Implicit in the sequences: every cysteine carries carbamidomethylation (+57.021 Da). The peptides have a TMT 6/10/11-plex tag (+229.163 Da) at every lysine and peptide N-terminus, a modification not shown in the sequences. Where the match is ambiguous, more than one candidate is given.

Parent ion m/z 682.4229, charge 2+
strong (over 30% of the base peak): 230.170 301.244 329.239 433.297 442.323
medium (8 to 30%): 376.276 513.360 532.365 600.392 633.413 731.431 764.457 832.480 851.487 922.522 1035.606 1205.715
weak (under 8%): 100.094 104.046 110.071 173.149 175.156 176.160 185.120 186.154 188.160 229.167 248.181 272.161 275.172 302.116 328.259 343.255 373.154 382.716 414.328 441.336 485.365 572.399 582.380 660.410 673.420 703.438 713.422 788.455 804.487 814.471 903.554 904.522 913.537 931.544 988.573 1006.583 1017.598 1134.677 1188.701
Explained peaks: 376.276 (y1 +K); 433.297 (y2 +G); 532.365 (y3 +V); 633.413 (y4 +T); 764.457 (y5 +M); 851.487 (y6 +S); 922.522 (y7 +A); 1035.606 (y8 +I); 329.239 (b1 +V); 442.323 (b2 +I); 513.360 (b3 +A); 600.392 (b4 +S); 731.431 (b5 +M); 832.480 (b6 +T); 931.544 (b7 +V); 988.573 (b8 +G); 1017.598 (y8-H2O); 582.380 (b4-H2O); 713.422 (b5-H2O); 814.471 (b6-H2O); 913.537 (b7-H2O); 301.244 (a1); 414.328 (a2); 485.365 (a3); 572.399 (a4); 703.438 (a5); 804.487 (a6); 903.554 (a7); 673.420 (prec-H2O 2+); 272.161 (IAS internal); 230.170 (whole tag)
Best candidate: VIASMTVGK
Confidence in the match: very high
Chemical formula: C55[13C]8H112N12[15N]2O16S; Theoretical neutral mass: 1362.8311 Da; Precursor mass error: +0.1 ppm; Bonds covered: 8 of 8

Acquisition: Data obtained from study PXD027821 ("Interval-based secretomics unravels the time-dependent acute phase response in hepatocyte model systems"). Species: Homo sapiens. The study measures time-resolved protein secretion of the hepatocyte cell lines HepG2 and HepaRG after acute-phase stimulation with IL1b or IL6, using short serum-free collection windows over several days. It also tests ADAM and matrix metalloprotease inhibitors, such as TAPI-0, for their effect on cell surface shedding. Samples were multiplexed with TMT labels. Experimental condition: material: secretome (cell culture supernatant). Enzyme: trypsin. The instrument was Q Exactive.